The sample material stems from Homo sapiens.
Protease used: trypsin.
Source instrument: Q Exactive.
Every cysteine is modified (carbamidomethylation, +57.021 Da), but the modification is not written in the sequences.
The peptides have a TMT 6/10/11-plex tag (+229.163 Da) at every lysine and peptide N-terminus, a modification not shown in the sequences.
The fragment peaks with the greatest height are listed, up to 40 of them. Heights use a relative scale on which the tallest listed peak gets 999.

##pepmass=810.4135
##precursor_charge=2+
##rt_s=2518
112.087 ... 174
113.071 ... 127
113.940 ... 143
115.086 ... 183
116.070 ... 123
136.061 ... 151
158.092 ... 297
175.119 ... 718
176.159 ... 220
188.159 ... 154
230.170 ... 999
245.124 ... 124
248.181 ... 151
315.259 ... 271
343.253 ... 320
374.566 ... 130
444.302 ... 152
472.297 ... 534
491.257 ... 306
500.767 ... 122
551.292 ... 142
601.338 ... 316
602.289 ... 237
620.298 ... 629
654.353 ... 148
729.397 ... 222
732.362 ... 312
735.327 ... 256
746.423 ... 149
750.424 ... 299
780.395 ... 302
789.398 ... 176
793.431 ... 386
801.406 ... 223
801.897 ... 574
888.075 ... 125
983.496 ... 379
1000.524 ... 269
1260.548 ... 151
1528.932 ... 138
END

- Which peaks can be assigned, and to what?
  112.087 R-NH3 immonium, 158.092 y1-NH3+, 175.119 y1+, 230.170 intact tag, 245.124 y2-NH3+, 315.259 a1+, 343.253 b1+, 444.302 a2+, 472.297 b2+, 491.257 y4+, 500.767 b6++, 601.338 b3+, 602.289 y5-H2O+, 620.298 y5+, 729.397 b4+, 735.327 y6+, 801.406 precursor-H2O++, 801.897 precursor-NH3++, 983.496 b6-NH3+, 1000.524 b6+, 1260.548 y10-NH3+

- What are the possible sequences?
  LEEQRDEQTSR - 99%

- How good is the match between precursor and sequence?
  The error is +0.7 ppm relative to the theoretical m/z of 810.4130.